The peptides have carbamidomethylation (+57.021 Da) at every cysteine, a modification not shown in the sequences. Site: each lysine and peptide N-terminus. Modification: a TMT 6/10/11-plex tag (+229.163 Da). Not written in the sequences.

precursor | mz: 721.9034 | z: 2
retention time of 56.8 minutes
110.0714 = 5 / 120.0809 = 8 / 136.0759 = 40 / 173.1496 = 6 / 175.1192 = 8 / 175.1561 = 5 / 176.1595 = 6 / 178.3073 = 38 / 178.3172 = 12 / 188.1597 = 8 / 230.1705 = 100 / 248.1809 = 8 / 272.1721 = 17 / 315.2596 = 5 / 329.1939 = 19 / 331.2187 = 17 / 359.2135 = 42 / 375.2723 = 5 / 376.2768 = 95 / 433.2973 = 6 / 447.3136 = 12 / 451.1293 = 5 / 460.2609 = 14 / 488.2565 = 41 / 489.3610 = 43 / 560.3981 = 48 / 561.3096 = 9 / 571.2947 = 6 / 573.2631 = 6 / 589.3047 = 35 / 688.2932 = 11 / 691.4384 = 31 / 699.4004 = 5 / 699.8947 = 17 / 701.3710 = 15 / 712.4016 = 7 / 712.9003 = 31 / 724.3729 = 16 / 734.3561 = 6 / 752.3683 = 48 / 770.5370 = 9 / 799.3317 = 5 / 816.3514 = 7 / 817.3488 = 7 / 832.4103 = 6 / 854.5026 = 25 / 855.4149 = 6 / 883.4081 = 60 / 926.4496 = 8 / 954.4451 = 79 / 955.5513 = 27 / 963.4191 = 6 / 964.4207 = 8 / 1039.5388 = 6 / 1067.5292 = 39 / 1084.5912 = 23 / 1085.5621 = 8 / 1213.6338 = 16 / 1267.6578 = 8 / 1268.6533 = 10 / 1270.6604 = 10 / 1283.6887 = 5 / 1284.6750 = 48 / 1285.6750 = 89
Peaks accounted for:
136.08 imm. Y
230.17 whole tag
331.22 a1
359.21 b1
376.28 y1
460.26 a2
488.26 b2
489.36 y2
560.40 y3
561.31 a3
571.29 b3-H2O
589.30 b3
691.44 y4
712.90 p-H2O^2
724.37 a4
734.36 b4-H2O
752.37 b4
854.50 y5
855.41 a5
883.41 b5
926.45 a6
954.45 b6
955.55 y6
1039.54 a7
1067.53 b7
1084.59 y7
What it could be: {"EETYMAIK": "99%"}
Modifications: only the fixed ones; Calculated mass: 1441.7892 Da; Mass error: +2.1 ppm; Matched intensity: 65%; Backbone bonds with an ion: 7 of 7; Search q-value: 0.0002; Neutral mass: 1441.792 Da

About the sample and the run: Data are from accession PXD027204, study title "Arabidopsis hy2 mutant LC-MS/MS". The sample derives from Arabidopsis thaliana. Conditions of this sample: strain: Col-4; material: seedlings; genotype: wild type; medium: half-strength Murashige and Skoog, 1% sucrose, agar; fraction: 5. Digestion: trypsin. Mass spectrometer Orbitrap Fusion Lumos, fragmentation HCD.